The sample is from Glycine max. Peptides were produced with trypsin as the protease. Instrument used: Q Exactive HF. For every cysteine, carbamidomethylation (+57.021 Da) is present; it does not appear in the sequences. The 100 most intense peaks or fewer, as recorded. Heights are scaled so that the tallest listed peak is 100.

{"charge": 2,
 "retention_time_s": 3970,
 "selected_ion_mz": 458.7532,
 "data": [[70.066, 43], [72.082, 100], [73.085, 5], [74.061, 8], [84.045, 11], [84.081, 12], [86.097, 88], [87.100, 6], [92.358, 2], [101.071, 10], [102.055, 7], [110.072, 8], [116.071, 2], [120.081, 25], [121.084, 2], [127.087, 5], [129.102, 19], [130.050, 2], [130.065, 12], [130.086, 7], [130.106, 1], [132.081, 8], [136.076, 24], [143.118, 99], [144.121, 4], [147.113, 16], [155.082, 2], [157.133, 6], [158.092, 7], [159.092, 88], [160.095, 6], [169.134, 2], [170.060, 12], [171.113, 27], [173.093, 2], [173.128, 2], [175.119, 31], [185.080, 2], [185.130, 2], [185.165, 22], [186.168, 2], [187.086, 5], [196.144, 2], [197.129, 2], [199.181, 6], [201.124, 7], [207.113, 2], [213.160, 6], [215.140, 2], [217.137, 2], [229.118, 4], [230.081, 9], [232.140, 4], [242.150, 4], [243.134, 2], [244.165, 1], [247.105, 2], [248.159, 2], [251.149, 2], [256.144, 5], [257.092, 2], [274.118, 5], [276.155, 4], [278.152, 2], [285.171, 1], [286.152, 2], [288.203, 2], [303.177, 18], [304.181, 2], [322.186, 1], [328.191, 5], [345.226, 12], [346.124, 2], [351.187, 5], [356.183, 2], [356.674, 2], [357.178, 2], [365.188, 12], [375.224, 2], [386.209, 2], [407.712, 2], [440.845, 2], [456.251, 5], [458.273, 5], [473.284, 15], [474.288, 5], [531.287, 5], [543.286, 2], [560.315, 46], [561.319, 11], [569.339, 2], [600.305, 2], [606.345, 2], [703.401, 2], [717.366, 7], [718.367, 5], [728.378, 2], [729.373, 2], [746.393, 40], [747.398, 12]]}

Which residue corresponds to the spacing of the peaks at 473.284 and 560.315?
They sit 87.031 apart, and that matches serine (S) (residue mass 87.032).

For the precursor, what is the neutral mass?
Result 915.492 Da; calc: (m/z − 1.00728) × 2.

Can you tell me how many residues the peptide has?
Its length is 8 residues.

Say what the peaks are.
y1+ +R at 175.119, y2+ +I at 288.203, y3+ +G at 345.226, y4+ +Q at 473.284, y5+ +S at 560.315, y6+ +W at 746.393, b2+ +AV at 171.113, y1-NH3+ at 158.092, y5-NH3+ at 543.286, y6-H2O+ at 728.378, y6-NH3+ at 729.373, y6-NH3++ at 365.188, a2+ at 143.118, int WS at 274.118, imm V at 72.082, imm Q-NH3 at 84.045, imm L/I at 86.097, imm Q at 101.071, imm W at 159.092, imm V M+1 at 73.085, imm L/I M+1 at 87.100, a2+ M+1 at 144.121, imm W M+1 at 160.095, y4+ M+1 at 474.288, y5+ M+1 at 561.319, y6+ M+1 at 747.398

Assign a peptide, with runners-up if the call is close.
* AVWSQGIR - 0.99

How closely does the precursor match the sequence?
Theoretical m/z = 458.7536, thus error = -0.9 ppm.

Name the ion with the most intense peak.
The peak at m/z 72.082 is imm V: the immonium ion of valine.

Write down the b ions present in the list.
b2.

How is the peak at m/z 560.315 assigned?
The signal at m/z 560.315 corresponds to y5+, namely the last 5 residues (SQGIR), charge 1+.